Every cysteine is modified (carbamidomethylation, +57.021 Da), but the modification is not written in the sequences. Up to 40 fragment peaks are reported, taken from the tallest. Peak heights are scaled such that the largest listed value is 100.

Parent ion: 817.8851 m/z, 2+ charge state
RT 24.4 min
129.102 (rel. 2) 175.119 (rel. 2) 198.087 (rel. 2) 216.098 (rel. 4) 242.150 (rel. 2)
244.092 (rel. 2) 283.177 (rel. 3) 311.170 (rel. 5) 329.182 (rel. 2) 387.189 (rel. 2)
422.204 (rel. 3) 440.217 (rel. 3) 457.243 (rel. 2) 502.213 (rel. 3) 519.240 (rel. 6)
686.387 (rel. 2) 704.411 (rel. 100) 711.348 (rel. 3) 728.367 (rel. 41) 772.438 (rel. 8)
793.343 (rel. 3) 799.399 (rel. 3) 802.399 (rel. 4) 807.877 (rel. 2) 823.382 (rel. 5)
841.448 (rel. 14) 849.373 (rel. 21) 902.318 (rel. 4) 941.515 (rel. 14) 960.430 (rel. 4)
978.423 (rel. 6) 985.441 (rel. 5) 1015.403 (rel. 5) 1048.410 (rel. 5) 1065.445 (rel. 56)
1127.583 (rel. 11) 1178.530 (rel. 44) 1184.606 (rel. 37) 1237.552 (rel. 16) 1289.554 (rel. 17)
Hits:
1. GGTLQLSEGSWNEEK: 0.99
Molecular formula: C69H107N19O27; Monoisotopic mass: 1633.7584 Da; Mass error: -1.7 ppm; Intensity explained: 38%; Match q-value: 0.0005; Precursor neutral mass: 1633.756 Da
Labelled peaks: 129.102 is y1-H2O, 198.087 is b3-H2O, 216.098 is b3, 311.170 is b4-H2O, 329.182 is b4, 387.189 is y3-H2O, 440.217 is b5-NH3, 457.243 is b5, 502.213 is y4-NH3, 519.240 is y4, 849.373 is y7, 978.423 is y8, 1048.410 is y9-NH3, 1065.445 is y9, 1178.530 is y10, 1289.554 is y11-NH3

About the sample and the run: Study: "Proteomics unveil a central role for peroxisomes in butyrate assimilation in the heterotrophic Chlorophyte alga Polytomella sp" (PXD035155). Organism: Polytomella sp. SAG 198.80. The sample: strain: SAG 198.80; material: cells; medium: HAP medium with acetate (1 gC/L); time: exponential growth phase. Peptides were produced with trypsin as the protease. Which instrument? Q Exactive HF.